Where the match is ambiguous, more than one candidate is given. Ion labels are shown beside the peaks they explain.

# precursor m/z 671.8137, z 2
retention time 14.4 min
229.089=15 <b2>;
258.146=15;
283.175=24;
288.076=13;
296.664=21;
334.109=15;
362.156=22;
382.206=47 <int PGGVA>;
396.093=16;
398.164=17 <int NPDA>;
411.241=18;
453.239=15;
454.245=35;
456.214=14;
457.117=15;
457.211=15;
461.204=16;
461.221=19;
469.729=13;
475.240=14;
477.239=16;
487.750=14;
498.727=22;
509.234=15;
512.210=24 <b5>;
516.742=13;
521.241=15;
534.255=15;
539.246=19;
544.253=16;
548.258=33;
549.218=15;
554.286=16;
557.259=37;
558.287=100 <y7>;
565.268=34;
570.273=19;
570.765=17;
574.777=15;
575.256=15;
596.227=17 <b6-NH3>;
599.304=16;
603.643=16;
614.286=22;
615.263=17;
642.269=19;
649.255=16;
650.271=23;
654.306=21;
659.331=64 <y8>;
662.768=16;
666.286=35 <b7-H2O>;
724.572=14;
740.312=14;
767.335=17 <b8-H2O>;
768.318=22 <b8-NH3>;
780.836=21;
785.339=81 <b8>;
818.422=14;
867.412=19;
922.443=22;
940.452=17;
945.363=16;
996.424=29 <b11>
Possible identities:
1. NNPDATATPGGVAAS: 90%
Modified residues: none
Share of listed intensity explained: 33%
Protein: Late embryogenesis abundant protein D-34-like (LOC101515330, A0A1S2XYX3)
Taxon: Cicer arietinum
Precursor neutral mass: 1341.613 Da
Order taken from the database: P3-A5, T6-A7, P9-G11, V12-S15

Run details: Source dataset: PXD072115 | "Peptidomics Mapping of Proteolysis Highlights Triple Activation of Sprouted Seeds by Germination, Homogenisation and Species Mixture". Instrument | timsTOF Pro.